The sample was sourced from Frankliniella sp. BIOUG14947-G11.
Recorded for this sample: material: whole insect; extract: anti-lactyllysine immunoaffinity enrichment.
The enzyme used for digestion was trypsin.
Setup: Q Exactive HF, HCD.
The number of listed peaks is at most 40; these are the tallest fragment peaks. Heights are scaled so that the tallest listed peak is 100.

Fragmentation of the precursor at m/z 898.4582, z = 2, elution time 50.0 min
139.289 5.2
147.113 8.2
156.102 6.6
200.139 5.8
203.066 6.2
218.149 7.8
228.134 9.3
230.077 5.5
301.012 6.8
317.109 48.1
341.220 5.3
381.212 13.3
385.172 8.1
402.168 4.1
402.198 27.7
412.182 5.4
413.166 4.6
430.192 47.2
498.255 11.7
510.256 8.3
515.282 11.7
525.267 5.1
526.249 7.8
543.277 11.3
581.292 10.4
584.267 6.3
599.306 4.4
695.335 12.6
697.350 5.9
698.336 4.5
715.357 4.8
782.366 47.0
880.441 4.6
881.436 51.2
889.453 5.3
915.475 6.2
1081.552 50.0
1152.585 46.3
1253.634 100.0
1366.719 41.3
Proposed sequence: SDNLLTAK[+72.0211]VSNAEYAK - fairly high, 90%
Modified residues: lactylation on K8
Formula: C77H126N20O29
Mass error: +1.1 ppm
Share of listed intensity explained: 92%
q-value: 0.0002
Neutral mass: 1794.902 Da
Stretches of unproven order: S1-D2
Labelled peaks: y1 = 147.113, y2 = 218.149, y3 = 381.212, y4 = 510.256, y5 = 581.292, y6 = 695.335, y7 = 782.366, y8 = 881.436, y9 = 1081.552, y10 = 1152.585, y11 = 1253.634, y12 = 1366.719, b2 = 203.066, b3 = 317.109, b4 = 430.192, b5 = 543.277, b7 = 715.357, b8 = 915.475, y2-H2O = 200.139, b4-H2O = 412.182, b4-NH3 = 413.166, b5-H2O = 525.267, b5-NH3 = 526.249, b7-H2O = 697.350, b7-NH3 = 698.336, b11-H2O²⁺ = 599.306, a4 = 402.198, a5 = 515.282, p-H2O²⁺ = 889.453, int. NL = 228.134, int. DN = 230.077, int. NLL = 341.220